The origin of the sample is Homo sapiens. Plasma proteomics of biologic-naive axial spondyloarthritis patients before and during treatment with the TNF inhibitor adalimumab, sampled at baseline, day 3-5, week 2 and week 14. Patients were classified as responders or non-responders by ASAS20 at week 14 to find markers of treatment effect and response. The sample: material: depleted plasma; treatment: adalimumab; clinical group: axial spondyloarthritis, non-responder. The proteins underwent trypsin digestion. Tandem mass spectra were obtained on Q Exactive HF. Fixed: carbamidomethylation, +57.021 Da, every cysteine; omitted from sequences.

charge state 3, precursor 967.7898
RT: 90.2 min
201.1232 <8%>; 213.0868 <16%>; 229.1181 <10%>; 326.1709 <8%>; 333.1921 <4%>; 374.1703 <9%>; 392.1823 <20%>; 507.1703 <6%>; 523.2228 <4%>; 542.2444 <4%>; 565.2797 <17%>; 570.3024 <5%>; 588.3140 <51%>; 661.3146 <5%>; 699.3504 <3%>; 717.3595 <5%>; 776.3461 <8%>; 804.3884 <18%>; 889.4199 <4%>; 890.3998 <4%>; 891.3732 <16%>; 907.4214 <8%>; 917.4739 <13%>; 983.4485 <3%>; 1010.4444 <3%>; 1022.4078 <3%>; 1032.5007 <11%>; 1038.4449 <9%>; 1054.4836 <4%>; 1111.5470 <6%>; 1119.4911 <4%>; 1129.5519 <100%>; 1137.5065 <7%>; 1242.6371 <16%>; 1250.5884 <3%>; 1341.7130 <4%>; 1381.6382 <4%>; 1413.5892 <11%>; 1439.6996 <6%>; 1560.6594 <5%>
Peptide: EVYMPSSIFQ(deam)DDFVIPDISEPGTWK
Conf.: 90%
Modified residues: deamidation on Q10
Elemental formula: C134H193N27O43S
Monoisotopic mass: 2900.3466 Da
Precursor error: +0.3 ppm
Precursor neutral mass: 2900.348 Da
Stretches of unproven order: E1-V2, P5-I8, Q10-D12, P21-T23, W24-K25
Labelled peaks:
201.1232 <8%> a(2); 213.0868 <16%> internal PD; 229.1181 <10%> b(2); 326.1709 <8%> internal IPD; 333.1921 <4%> y(2); 374.1703 <9%> b(3)-18; 392.1823 <20%> b(3); 507.1703 <6%> internal FQ(deam)DD; 523.2228 <4%> b(4); 542.2444 <4%> internal PDISE; 565.2797 <17%> y(10)(2+); 570.3024 <5%> y(5)-18; 588.3140 <51%> y(5); 661.3146 <5%> internal PSSIFQ(deam); 699.3504 <3%> y(6)-18; 717.3595 <5%> y(6); 776.3461 <8%> ?; 804.3884 <18%> y(7); 889.4199 <4%> b(8)-18; 890.3998 <4%> ?; 891.3732 <16%> ?; 907.4214 <8%> b(8); 917.4739 <13%> y(8); 983.4485 <3%> ?; 1010.4444 <3%> ?; 1022.4078 <3%> ?; 1032.5007 <11%> y(9); 1038.4449 <9%> ?; 1054.4836 <4%> b(9); 1111.5470 <6%> y(10)-18; 1119.4911 <4%> ?; 1129.5519 <100%> y(10); 1137.5065 <7%> ?; 1242.6371 <16%> y(11); 1250.5884 <3%> ?; 1341.7130 <4%> y(12); 1381.6382 <4%> ?; 1413.5892 <11%> b(12); 1439.6996 <6%> ?; 1560.6594 <5%> b(13)